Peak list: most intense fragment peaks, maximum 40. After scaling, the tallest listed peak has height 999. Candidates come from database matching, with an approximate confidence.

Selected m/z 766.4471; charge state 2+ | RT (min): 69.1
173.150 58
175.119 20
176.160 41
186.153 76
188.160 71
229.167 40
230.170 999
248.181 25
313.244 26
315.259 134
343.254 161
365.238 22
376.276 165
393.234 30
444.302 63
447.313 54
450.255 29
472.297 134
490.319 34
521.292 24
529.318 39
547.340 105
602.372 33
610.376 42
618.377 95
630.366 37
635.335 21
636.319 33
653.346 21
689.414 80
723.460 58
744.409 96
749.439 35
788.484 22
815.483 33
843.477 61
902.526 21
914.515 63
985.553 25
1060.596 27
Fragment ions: 230.170 -> tag ion; 315.259 -> a(1); 343.254 -> b(1); 376.276 -> y(1); 444.302 -> a(2); 472.297 -> b(2); 490.319 -> y(2); 529.318 -> b(3); 547.340 -> y(3); 602.372 -> a(4); 618.377 -> y(4); 630.366 -> b(4); 689.414 -> y(5); 744.409 -> b(5); 788.484 -> y(6); 815.483 -> a(6); 843.477 -> b(6); 902.526 -> y(7); 914.515 -> b(7); 985.553 -> b(8); 1060.596 -> y(9)
Match: [TMT6plex]-LEGTNVAAGNK[TMT6plex] (99%)
Modifications: a TMT 6/10/11-plex tag on the N-terminus and a TMT 6/10/11-plex tag on K11
Elemental formula: C60[13C]8H116N16[15N]2O21
Calculated monoisotopic mass: 1530.8772 Da
Precursor error: +1.6 ppm
Share of listed intensity explained: 77%
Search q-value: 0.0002
Source protein: Succinate--CoA ligase [ADP-forming] subunit beta, mitochondrial (EMIHUDRAFT_436533, R1C2C0)
Location: 414-424
Taxon: Emiliania huxleyi
Stretches of unproven order: none

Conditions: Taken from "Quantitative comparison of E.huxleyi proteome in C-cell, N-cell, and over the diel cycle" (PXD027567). The sample was prepared from Emiliania huxleyi. Protein digestion was performed with trypsin. These are HCD spectra acquired on Q Exactive HF.